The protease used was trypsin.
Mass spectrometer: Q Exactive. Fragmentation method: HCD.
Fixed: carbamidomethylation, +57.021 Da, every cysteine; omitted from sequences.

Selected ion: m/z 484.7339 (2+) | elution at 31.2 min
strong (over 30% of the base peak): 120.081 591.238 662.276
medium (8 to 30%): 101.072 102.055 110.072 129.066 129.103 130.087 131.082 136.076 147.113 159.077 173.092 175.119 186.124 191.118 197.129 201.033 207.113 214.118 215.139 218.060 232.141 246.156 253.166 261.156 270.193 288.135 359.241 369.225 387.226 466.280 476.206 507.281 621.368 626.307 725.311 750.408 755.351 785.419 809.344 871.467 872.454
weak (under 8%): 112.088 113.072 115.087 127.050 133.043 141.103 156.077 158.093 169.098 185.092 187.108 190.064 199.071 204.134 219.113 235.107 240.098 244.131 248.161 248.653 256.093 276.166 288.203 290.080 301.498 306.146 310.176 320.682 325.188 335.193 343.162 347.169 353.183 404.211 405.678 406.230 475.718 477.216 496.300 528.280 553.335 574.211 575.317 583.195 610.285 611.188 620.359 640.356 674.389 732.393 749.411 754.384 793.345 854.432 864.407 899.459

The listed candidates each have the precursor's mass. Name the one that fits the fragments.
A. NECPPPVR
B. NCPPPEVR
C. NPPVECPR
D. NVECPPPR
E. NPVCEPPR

NVECPPPR, option D.

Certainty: secure
What each peak is: [(102.055, "imm. E"), (112.088, "imm. R-NH3"), (133.043, "imm. C(cam)"), (158.093, "y1-NH3"), (175.119, "y1"), (186.124, "a2"), (214.118, "b2"), (343.162, "b3"), (369.225, "y3"), (466.280, "y4"), (626.307, "y5"), (755.351, "y6"), (854.432, "y7")]